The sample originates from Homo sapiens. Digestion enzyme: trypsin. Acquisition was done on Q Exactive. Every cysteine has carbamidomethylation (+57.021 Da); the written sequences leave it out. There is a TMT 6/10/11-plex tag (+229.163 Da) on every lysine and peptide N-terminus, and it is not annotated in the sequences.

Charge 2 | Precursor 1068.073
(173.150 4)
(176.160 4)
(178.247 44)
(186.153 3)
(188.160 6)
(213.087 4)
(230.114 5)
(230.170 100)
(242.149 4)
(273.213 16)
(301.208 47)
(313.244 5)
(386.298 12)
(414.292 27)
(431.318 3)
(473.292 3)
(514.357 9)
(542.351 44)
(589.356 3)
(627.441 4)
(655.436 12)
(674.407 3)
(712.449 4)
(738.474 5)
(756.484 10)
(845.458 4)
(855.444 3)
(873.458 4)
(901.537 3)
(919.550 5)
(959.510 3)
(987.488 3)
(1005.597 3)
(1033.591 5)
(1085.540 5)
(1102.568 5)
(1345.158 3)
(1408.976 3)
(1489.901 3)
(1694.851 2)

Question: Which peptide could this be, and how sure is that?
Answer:
  AIQLTYNPDESSKPN	99%

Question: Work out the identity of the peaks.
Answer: 213.09 y2-NH3 | 230.11 y2 | 230.17 cleaved tag | 242.15 internal IQ | 273.21 a1 | 301.21 b1 | 386.30 a2 | 414.29 b2 | 514.36 a3 | 542.35 b3 | 627.44 a4 | 655.44 b4 | 674.41 y4 | 738.47 b5-H2O | 756.48 b5 | 873.46 y6-NH3 | 901.54 b6-H2O | 919.55 b6 | 987.49 y7-H2O | 1005.60 a7 | 1033.59 b7 | 1085.54 y8-NH3 | 1102.57 y8

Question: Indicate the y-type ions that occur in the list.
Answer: y2, y4 and y8.

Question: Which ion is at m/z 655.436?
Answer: m/z 655.436 is due to b4, that is, the first 4 residues (AIQL), charge 1+.